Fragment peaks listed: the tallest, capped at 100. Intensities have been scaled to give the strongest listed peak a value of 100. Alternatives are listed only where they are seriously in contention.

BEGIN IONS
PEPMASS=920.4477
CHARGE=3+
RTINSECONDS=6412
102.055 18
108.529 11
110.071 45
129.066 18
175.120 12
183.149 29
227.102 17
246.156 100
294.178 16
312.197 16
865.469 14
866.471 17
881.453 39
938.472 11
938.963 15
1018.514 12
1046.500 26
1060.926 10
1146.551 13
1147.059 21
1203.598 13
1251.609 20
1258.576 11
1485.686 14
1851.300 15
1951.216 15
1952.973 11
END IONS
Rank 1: AGEPLTVTDEGREWTVHP[Oxidation]FLFDAR (confidence 35%)
Peak labels:
- 246.156: y2
- 110.071: imm H
- 881.453: y7
- 1046.500: y17^2+
- 1147.059: y19^2+ 13C
- 1251.609: y21^2+
- 129.066: b2
- 102.055: imm E
- 227.102: int EP
- 1146.551: y19^2+
- 1018.514: y8
- 175.120: y1
- 938.472: y15^2+

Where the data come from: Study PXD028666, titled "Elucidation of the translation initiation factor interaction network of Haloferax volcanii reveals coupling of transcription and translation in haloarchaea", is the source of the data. Sample origin: Haloferax volcanii. Nickel-chelating Sepharose affinity eluates dialyzed, trypsin digested, C18 desalted; nanoLC on 50 cm C18 column, Orbitrap Velos Pro, data-dependent CID or HCD MS/MS; Proteome Discoverer SEQUEST search. The sample: material: cytoplasmic extract, nickel affinity eluate; extract: His6-tag co-affinity isolation, tryptic digest. Digest: trypsin. Spectra from LTQ Orbitrap Velos, fragmentation method HCD.